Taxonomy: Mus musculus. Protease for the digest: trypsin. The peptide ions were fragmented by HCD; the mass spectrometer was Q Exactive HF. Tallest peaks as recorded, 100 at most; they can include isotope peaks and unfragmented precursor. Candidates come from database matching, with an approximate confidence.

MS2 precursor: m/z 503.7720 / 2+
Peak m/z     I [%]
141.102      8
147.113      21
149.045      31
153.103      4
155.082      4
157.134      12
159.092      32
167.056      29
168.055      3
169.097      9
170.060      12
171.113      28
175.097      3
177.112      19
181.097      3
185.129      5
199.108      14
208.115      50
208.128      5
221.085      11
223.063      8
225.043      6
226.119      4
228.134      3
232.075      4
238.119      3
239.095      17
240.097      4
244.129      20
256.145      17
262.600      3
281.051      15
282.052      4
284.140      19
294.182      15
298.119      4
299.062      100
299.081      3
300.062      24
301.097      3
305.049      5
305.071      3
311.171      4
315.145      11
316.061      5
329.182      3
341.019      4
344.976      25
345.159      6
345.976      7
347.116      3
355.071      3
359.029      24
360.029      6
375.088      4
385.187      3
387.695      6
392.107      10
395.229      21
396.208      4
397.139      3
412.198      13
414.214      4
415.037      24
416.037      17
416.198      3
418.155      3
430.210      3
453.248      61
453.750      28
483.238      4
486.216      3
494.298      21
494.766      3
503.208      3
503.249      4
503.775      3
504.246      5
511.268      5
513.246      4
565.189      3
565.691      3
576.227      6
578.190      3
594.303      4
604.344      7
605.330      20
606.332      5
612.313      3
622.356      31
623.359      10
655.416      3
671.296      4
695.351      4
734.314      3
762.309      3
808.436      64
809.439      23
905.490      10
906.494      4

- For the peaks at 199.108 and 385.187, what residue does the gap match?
  The gap equals 186.079 and corresponds to tryptophan (W), which has a residue mass of 186.079.

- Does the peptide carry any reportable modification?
  The answer is no.

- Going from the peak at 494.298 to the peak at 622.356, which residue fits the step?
  Taking the difference yields 128.058, in agreement with glutamine (Q), residue mass 128.059.

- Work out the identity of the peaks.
  147.11	y1
294.18	y2
395.23	y3
494.30	y4
622.36	y5
808.44	y6
905.49	y7
453.25	y7(2+)
199.11	b2
385.19	b3
513.25	b4
612.31	b5
604.34	y5-18
605.33	y5-17
396.21	y6-17(2+)
181.10	b2-18
594.30	b5-18
695.35	b6-18
171.11	a2
494.77	p-18(2+)
503.78	p(2+)
311.17	internal-QVT-18
329.18	internal-QVT
412.20	internal-PWQ
414.21	internal-WQV
511.27	internal-PWQV
159.09	W immonium
453.75	y7(2+)+i
606.33	y5-17+i
623.36	y5+i
809.44	y6+i
906.49	y7+i

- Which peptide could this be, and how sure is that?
  TPWQVTFK, almost certain

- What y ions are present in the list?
  y1, y2, y3, y4, y5, y6 and y7.